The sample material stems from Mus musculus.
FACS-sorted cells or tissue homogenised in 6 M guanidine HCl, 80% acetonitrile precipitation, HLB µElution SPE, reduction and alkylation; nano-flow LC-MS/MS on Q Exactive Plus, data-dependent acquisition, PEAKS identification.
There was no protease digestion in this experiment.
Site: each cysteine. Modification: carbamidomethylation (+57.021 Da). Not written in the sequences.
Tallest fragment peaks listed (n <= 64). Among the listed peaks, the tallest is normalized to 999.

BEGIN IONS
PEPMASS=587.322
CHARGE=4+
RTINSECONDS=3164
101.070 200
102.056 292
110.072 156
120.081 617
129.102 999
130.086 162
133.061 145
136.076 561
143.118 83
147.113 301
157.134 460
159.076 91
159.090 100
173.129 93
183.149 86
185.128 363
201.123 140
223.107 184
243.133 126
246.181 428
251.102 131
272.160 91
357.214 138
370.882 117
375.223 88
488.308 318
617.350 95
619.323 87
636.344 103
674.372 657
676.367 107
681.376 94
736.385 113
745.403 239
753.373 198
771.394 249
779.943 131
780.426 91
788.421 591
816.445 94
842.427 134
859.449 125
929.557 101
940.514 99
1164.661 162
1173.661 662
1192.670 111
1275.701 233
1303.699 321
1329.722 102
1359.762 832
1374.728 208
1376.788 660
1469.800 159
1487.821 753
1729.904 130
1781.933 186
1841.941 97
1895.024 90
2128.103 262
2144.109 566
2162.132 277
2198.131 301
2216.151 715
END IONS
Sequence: LASYLDKVRALEQANGELEVK, 99%
Mods: none; Theoretical neutral mass: 2345.2591 Da; Matched intensity: 60%; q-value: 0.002; Protein match: Keratin, type I cytoskeletal 19 (Krt19, P19001); Protein positions: 94-114; Protein's organism: Mus musculus
Peak assignments: 147.113 = y1 | 246.181 = y2 | 375.223 = y3 | 488.308 = y4 | 617.350 = y5 | 674.372 = y6 | 788.421 = y7 | 859.449 = y8 | 2162.132 = y19 | 185.128 = b2 | 272.160 = b3 | 1359.762 = b12 | 1487.821 = b13 | 129.102 = y1-18 | 130.086 = y1-17 | 357.214 = y3-18 | 771.394 = y7-17 | 842.427 = y8-17 | 1781.933 = y16-17 | 1895.024 = y17-17 | 2216.151 = y20-17 | 1469.800 = b13-18 | 1841.941 = b17-17 | 157.134 = a2 | 159.076 = internal AS | 223.107 = internal SY-28 | 243.133 = internal LE | 251.102 = internal SY | 101.070 = Imm-Q | 102.056 = Imm-E | 136.076 = Imm-Y